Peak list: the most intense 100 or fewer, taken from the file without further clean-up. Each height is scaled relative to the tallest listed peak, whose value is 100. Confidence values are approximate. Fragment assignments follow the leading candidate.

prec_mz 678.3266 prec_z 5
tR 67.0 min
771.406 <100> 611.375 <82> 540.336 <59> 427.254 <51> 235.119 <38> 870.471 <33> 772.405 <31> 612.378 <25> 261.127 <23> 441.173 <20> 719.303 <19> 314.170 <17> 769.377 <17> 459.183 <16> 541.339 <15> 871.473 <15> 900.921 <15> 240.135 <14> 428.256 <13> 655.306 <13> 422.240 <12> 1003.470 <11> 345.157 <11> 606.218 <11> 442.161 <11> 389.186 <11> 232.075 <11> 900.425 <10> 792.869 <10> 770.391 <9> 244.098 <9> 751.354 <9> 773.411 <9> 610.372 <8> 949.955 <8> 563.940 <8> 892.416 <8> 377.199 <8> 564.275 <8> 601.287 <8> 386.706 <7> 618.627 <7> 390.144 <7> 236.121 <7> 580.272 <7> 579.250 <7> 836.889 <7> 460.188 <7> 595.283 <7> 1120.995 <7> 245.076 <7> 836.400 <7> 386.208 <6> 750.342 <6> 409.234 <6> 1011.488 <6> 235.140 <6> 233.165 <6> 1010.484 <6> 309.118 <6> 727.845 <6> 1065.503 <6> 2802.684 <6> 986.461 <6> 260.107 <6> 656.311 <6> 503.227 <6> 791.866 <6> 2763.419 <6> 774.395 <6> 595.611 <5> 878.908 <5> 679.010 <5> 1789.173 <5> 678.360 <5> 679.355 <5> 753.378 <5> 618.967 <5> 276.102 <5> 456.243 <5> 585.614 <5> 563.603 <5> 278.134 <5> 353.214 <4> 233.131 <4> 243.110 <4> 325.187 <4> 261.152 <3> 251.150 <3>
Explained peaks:
314.170,y2
427.254,y3
540.336,y4
611.375,y5
771.406,y6
386.208,y6^2+
870.471,y7
261.127,b2
389.186,b3
503.227,b4
719.303,b6
377.199,y6-H2O^2+
325.187,b3-CH4SO
655.306,b6-CH4SO
233.131,a2
232.075,internal C[Carbamidomethyl]A
235.119,internal PH
243.110,internal QN
245.076,internal DE
251.150,internal HL
260.107,internal VC[Carbamidomethyl]
276.102,internal M[Oxidation]Q
345.157,internal C[Carbamidomethyl]AI
390.144,internal M[Oxidation]QN
459.183,internal QNTD
579.250,internal PHSQE
236.121,internal PH M+1
428.256,y3 M+1
460.188,internal QNTD M+1
541.339,y4 M+1
612.378,y5 M+1
656.311,b6-CH4SO M+1
772.405,y6 M+1
773.411,y6 M+2
871.473,y7 M+1
Best hit: IM[Oxidation]QNTDPHSQEYVEHLK[Label:13C(6)15N(2)]DEAQVC[Carbamidomethyl]AIIER[Label:13C(6)15N(4)]
Confidence in the match: 90%
Monoisotopic mass: 3386.5990 Da | Matched intensity: 63% | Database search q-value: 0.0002 | Neutral mass: 3386.597 Da

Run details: The origin of the sample is Homo sapiens. Conditions of this sample: strain: HEK293; material: cells; extract: streptavidin pulldown; silac mix: light naive cells vs heavy SBP-tagged eIF4A1-expressing cells. The proteins underwent trypsin digestion. The peptides were measured on Q Exactive.